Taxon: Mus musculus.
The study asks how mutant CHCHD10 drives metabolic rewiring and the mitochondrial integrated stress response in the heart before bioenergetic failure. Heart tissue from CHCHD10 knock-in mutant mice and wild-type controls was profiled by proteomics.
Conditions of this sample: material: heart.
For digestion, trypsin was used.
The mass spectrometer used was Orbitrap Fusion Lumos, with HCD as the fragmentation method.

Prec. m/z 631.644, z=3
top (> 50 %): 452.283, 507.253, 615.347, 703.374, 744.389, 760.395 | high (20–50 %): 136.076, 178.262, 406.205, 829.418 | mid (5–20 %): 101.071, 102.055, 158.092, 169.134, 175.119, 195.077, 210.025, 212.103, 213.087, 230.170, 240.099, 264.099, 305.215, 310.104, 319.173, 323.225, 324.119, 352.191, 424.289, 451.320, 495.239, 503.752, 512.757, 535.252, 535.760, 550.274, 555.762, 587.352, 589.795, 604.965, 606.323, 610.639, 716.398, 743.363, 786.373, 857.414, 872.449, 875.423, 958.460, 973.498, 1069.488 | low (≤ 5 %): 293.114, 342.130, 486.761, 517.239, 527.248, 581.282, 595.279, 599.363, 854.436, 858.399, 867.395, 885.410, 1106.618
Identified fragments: y8 at 760.395, b2 at 615.347, b1 at 452.283, y7 at 703.374, b3 at 744.389, y5 at 507.253, imm(Y) at 136.076, y4 at 406.205, b4 at 872.449, y6 at 606.323, imm(E) at 102.055, y7 2+ at 352.191, a2 at 587.352, a1 at 424.289, y9-NH3 at 857.414, a3 at 716.398, y1 at 175.119, y8-NH3 at 743.363, tag ion at 305.215, imm(Q) at 101.071, y3 at 319.173, y1-NH3 at 158.092, int. YE at 293.114, b4-H2O at 854.436
Proposed peptides: {"(+304.21)-FYEQM(+15.99)NGPVTSGSR": "very high"}
Molecular formula: C75[13C]7H126N20[15N]2O27S | Calculated mass: 1891.9059 Da | Explained intensity: 66% | Cleavages seen: 11 of 13 | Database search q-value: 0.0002 | From protein: Elongation factor 1-delta (Eef1d, P57776) | Measured neutral mass: 1891.910 Da | Stretches of unproven order: M5-N6, G12-S13